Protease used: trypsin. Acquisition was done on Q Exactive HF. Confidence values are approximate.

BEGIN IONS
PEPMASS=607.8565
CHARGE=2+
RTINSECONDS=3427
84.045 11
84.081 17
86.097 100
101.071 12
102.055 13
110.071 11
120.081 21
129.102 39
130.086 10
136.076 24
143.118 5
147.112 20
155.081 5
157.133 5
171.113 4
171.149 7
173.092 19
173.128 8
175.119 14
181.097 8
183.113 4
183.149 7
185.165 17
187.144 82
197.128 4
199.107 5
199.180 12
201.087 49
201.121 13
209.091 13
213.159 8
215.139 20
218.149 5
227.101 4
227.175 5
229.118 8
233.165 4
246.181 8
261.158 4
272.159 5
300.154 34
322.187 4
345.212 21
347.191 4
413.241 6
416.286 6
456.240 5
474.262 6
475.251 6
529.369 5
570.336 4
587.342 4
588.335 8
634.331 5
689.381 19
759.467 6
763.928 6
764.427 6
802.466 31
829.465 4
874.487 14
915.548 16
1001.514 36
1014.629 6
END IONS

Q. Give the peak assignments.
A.
ion	m/z
y1 +K	147.112
y2 +A	218.149
y3 +E	347.191
y4 +Q	475.251
y5 +L	588.335
y6 +T	689.381
y7 +L	802.466
y8 +I	915.548
b2 +AE	201.087
b3 +V	300.154
b4 +I	413.241
y1-H2O	129.102
y1-NH3	130.086
y2-NH3	201.121
a2	173.092
a3	272.159
Imm-E-H2O	84.045
Imm-K-NH3	84.081
Imm-L/I	86.097
Imm-Q	101.071
Imm-E	102.055

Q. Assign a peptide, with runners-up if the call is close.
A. AEVILTLQEAK 0.90
Looks chimeric with: TIGDELLEPTK (2+, m/z 608.33): b2 215.139, y3 345.212, y5 587.342, y7 829.465, y9 1001.514